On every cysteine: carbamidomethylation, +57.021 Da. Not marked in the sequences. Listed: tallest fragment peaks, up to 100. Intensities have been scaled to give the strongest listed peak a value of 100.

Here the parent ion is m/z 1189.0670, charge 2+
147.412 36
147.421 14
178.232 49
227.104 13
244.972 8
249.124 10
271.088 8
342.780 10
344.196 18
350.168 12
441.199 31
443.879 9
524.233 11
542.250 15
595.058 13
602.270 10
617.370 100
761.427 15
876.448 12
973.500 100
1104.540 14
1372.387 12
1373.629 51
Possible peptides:
#1 LTFTPEVDTPGDMPN[+0.9840]GSPPIYK - 0.90
Mods: deamidation on N15 | Formula: C107H161N23O36S | Precursor error: -0.0 ppm | Matched intensity: 66% | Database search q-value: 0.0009 | Protein: Monocarboxylate transporter 12 isoform X1 (LOC113508973, A0A7E5X448) | Protein positions: 297-318 | Organism: Trichoplusia ni | Residues the ladder does not order: L1-T9, P10-D12, G16-S17, P18-K22
Identified fragments: 617.370: y5+, 761.427: y7+, 876.448: y8+, 973.500: y9+, 1104.540: y10+, 1373.629: y13+, 344.196: b3-H2O+, 227.104: internal-PE, 249.124: internal-TF, 441.199: internal-PEVD, 542.250: internal-PEVDT

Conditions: Organisms in this study: Spodoptera frugiperda and Trichoplusia ni. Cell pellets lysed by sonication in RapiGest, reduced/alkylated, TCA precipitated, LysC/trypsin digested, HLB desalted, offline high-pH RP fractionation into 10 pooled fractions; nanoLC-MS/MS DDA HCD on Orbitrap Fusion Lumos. Recorded for this sample: strain: High Five; material: cells; extract: tryptic peptides, high pH reversed-phase prefractionated; method: MaxQuant Andromeda peak list, HCD FTMS. Digest: trypsin. Processing: isotope clusters collapsed and converted to charge 1; other peaks left as measured.